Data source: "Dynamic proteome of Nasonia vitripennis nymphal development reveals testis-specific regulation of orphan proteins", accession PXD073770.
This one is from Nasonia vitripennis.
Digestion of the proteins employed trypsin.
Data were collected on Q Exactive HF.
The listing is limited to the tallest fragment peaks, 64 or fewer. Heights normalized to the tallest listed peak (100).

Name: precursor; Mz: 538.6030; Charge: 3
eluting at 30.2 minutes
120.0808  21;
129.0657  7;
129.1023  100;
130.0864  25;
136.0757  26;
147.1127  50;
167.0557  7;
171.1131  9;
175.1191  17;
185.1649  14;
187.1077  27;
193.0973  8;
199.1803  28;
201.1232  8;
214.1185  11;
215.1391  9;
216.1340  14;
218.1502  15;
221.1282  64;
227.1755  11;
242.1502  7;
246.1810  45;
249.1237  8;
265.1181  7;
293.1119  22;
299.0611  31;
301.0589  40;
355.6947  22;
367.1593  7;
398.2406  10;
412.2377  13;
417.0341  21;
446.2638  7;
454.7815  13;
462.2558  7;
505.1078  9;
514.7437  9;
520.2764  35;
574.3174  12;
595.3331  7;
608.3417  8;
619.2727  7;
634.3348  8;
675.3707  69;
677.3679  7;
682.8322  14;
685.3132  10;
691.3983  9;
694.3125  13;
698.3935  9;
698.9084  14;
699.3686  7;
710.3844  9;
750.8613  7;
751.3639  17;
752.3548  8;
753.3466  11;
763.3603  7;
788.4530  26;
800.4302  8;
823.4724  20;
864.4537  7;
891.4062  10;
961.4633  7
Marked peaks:
mz,ion
147.1127,y1 +K
763.3603,y7
891.4062,y8 +Q
514.7437,y9(2+) +H
694.3125,y12(2+) +EVM
750.8613,y13(2+) +L
227.1755,b2 +IL
129.1023,y1-18
130.0864,y1-17
685.3132,y12-18(2+)
199.1803,a2
Proposed sequence: ILEVMHQEASNTNK, 90%
Mods: none
Theoretical neutral mass: 1612.7879 Da
Precursor error: -0.5 ppm
Share of listed intensity explained: 24%
Cleavages seen: 6 of 13
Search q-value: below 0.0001
Likely interfering peptide: SKKPGPDIITQEVAK, 3+, precursor 537.64. Ions: b2 216.1340, y2 218.1502, y4 446.2638, y5 574.3174, y6 675.3707, b7 710.3844, y7 788.4530, b8 823.4724